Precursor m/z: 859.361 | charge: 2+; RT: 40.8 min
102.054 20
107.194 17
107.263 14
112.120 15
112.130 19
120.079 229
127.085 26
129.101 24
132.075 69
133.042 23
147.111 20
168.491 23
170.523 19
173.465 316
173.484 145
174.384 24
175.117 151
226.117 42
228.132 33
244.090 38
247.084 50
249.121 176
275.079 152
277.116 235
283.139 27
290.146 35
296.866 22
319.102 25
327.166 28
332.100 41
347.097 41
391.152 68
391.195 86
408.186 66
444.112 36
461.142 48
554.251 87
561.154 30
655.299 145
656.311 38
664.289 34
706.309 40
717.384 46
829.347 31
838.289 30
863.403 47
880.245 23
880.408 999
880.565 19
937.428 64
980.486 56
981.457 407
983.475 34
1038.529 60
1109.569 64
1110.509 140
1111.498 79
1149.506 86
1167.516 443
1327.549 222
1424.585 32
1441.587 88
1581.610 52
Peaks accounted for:
y1 +R: 175.117
y2 +D: 290.146
y3 +T: 391.195
y4 +Y: 554.251
y5 +T: 655.299
y7 +PQ: 880.408
y8 +T: 981.457
y9 +E: 1110.509
y10 +G: 1167.516
y11 +C(cam): 1327.549
y12 +N: 1441.587
b2 +FE: 277.116
b7: 838.289
y10-H2O: 1149.506
a2: 249.121
int(PQ): 226.117
int(EN): 244.090
int(NC(cam)-CO): 247.084
int(NC(cam)): 275.079
int(TPQ): 327.166
int(NC(cam)G): 332.100
int(C(cam)GE): 347.097
int(ENC(cam)G): 461.142
imm. E: 102.054
imm. F: 120.079
imm. C(cam): 133.042
Possible identities: {"FENC(cam)GETPQTYTDR": "99%"}
Molecular formula: C71H104N20O28S
Monoisotopic mass: 1716.7050 Da
Backbone bonds with an ion: 11 of 13
Order taken from the database: F1-E2, P8-Q9

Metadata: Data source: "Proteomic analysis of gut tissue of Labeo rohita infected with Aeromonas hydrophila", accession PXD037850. The specimen is from Labeo rohita. Sample conditions: material: intestine tissue; treatment: vehicle (PBS injection); time: 48 hours post infection. The peptides result from digestion with trypsin. Spectra were recorded on Orbitrap Fusion using HCD fragmentation.